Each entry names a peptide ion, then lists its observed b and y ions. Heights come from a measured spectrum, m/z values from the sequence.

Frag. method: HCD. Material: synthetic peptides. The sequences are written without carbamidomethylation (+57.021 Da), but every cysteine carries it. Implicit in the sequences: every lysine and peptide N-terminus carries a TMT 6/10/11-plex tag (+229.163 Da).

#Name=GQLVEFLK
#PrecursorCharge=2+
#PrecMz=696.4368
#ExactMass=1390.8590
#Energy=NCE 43
#Peak m/z,intensity,ion
287.192,41,b1
376.276,40,y1
415.250,100,b2
489.360,16,y2
528.334,62,b3
627.403,33,b4
636.428,14,y3
756.445,38,b5
765.471,10,y4
864.539,5,y5
903.514,10,b6
977.623,2,y6
1016.598,2,b7
//

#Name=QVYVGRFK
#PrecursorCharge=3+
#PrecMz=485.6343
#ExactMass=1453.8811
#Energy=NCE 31
#Peak m/z,intensity,ion
120.081,15,imm. F
262.176,9,y2^2
340.226,3,y3^2
358.229,41,b1
368.737,6,y4^2
376.276,65,y1
457.297,82,b2
466.779,59,b6^2
499.803,15,y6^2
523.344,88,y2
540.314,9,b7^2
620.361,88,b3
719.429,100,b4
736.467,6,y4
776.450,12,b5
998.598,6,y6
1097.667,6,y7
//

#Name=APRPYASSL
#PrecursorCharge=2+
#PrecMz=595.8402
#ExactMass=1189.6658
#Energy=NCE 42
#Peak m/z,intensity,ion
132.102,30,y1
219.134,54,y2
301.207,100,b1
306.166,7,y3
326.211,5,b4^2
377.203,4,y4
407.742,14,b5^2
443.261,12,b6^2
486.777,14,b7^2
530.293,25,b8^2
554.361,9,b3
637.319,29,y6
793.420,4,y7
814.477,4,b5
885.514,4,b6
890.473,50,y8
972.546,4,b7
//

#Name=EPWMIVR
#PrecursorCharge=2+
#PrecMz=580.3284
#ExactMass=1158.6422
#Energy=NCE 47
#Peak m/z,intensity,ion
175.119,100,y1
274.187,15,y2
359.213,83,b1
387.271,8,y3
456.266,27,b2
518.312,9,y4
642.345,51,b3
704.391,5,y5
773.385,25,b4
801.444,31,y6
886.469,3,b5
//

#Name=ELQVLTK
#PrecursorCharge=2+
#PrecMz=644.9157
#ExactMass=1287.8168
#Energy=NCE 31
#Peak m/z,intensity,ion
359.213,100,b1
376.276,42,y1
472.297,68,b2
477.323,73,y2
590.407,76,y3
600.355,91,b3
689.476,69,y4
699.424,70,b4
812.508,59,b5
817.534,68,y5
913.556,28,b6
930.619,77,y6
//

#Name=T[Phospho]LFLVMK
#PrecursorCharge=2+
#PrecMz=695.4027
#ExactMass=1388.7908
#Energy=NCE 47
#Peak m/z,intensity,ion
376.276,96,y1
411.184,20,b1
507.316,100,y2
524.268,3,b2
606.385,53,y3
671.337,5,b3
719.469,26,y4
784.421,2,b4
866.537,13,y5
979.621,4,y6
//

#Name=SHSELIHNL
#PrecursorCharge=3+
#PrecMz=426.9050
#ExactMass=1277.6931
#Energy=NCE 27
#Peak m/z,intensity,ion
132.102,11,y1
227.634,38,b2^2
246.145,21,y2
271.150,24,b3^2
305.190,2,y5^2
317.202,9,b1
335.672,40,b4^2
383.204,100,y3
392.214,72,b5^2
448.756,20,b6^2
454.261,39,b2
496.288,12,y4
517.285,32,b7^2
541.293,4,b3
574.307,11,b8^2
609.372,13,y5
670.336,9,b4
738.414,7,y6
783.420,24,b5
825.446,5,y7
896.504,37,b6
//

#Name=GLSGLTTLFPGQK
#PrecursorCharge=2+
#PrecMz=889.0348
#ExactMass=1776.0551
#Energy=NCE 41
#Peak m/z,intensity,ion
287.192,32,b1
376.276,29,y1
400.276,24,b2
487.308,24,b3
504.334,8,y2
544.329,38,b4
561.356,11,y3
657.413,31,b5
658.409,100,y4
758.461,25,b6
805.477,18,y5
859.509,31,b7
918.561,4,y6
972.593,17,b8
1019.609,3,y7
1119.661,8,b9
1120.656,7,y8
//

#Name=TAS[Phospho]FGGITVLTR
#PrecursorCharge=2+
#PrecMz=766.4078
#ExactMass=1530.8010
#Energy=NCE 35
#Peak m/z,intensity,ion
175.119,100,y1
276.167,14,y2
331.218,62,b1
389.251,20,y3
402.255,52,b2
488.319,7,y4
589.367,14,y5
759.472,15,y7
773.343,5,b5
816.494,35,y8
830.365,7,b6
943.449,7,b7
963.562,51,y9
//

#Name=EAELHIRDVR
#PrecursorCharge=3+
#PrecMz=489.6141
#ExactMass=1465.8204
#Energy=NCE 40
#Peak m/z,intensity,ion
175.119,38,y1
274.187,100,y2
359.213,9,b1
389.214,4,y3
398.233,1,y6^2
405.221,9,b5^2
430.250,11,b2
454.775,3,y7^2
461.763,1,b6^2
539.814,6,b7^2
545.315,1,y4
554.815,2,y9^2
559.292,40,b3
597.327,22,b8^2
646.862,1,b9^2
658.399,1,y5
672.377,28,b4
809.435,5,b5
922.520,2,b6
//

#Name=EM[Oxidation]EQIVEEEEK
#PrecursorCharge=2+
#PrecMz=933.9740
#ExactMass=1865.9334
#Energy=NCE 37
#Peak m/z,intensity,ion
359.213,90,b1
376.276,100,y1
505.318,68,y2
506.248,10,b2
634.361,53,y3
763.404,63,y4
876.433,23,b5
892.446,73,y5
975.502,12,b6
991.515,80,y6
1104.599,40,y7
1232.657,21,y8
1361.700,16,y9
1491.672,3,b10
1508.735,2,y10
//

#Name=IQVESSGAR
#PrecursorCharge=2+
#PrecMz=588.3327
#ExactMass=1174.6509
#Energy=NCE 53
#Peak m/z,intensity,ion
175.119,100,y1
246.156,6,y2
303.178,10,y3
343.254,45,b1
390.210,6,y4
471.313,67,b2
477.242,19,y5
570.381,22,b3
606.284,5,y6
699.424,12,b4
705.353,5,y7
786.456,5,b5
833.411,4,y8
//

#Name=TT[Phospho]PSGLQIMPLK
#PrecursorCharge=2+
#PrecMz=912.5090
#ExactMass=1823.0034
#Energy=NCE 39
#Peak m/z,intensity,ion
331.218,16,b1
376.276,63,y1
489.360,6,y2
512.232,9,b2
586.413,100,y3
717.453,37,y4
753.338,3,b5
830.537,10,y5
866.422,3,b6
958.596,8,y6
994.481,4,b7
1128.701,4,y8
1312.786,18,y10
//